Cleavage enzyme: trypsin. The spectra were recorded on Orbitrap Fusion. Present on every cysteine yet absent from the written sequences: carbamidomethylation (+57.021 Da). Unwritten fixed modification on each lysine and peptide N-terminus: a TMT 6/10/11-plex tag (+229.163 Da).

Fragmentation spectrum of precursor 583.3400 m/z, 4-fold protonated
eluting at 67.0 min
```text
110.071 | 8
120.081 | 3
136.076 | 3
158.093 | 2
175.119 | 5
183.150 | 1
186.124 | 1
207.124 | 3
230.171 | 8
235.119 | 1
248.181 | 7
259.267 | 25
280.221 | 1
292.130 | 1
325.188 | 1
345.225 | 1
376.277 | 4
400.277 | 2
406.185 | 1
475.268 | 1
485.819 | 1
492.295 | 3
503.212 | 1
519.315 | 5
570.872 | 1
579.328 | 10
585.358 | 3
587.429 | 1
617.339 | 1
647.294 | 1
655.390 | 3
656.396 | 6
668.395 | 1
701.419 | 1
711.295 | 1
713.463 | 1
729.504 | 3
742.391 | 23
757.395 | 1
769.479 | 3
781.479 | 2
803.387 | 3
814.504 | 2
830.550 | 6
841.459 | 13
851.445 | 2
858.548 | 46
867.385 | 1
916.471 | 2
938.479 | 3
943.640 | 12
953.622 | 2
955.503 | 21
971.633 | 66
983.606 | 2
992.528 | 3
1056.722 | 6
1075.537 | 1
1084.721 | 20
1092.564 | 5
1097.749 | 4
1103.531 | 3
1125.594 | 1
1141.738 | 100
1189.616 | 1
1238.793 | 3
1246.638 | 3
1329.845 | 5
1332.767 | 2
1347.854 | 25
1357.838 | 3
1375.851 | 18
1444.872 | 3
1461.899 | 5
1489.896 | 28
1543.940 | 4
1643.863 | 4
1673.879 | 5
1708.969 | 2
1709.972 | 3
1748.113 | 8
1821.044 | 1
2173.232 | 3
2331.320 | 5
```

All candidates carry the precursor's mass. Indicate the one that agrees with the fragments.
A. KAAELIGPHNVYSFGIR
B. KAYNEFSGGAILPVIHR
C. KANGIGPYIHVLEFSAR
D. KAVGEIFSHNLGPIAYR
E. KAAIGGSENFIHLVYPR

A fits best. The number of matched b and y ions is 19 for A, 4 for B, 2 for C, 2 for D and 3 for E.

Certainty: almost certain
Peak identities: 175.12 y(1); 345.23 y(3); 492.30 y(4); 579.33 y(5); 742.39 y(6); 841.46 y(7); 955.50 y(8); 1092.56 y(9); 1189.62 y(10); 1246.64 y(11); 587.43 b(1); 729.50 b(3); 858.55 b(4); 971.63 b(5); 1084.72 b(6); 1141.74 b(7); 1238.79 b(8); 1375.85 b(9); 1489.90 b(10); 158.09 y(1)-NH3; 475.27 y(4)-NH3; 938.48 y(8)-NH3; 1075.54 y(9)-NH3; 953.62 b(5)-H2O; 1357.84 b(9)-H2O; 1821.04 b(13)-H2O; 830.55 a(4); 943.64 a(5); 1056.72 a(6); 1347.85 a(9); 1461.90 a(10); 207.12 int(PH-CO); 235.12 int(PH); 292.13 int(SFG); 406.19 int(GPHN); 110.07 imm(H); 120.08 imm(F); 136.08 imm(Y); 230.17 whole tag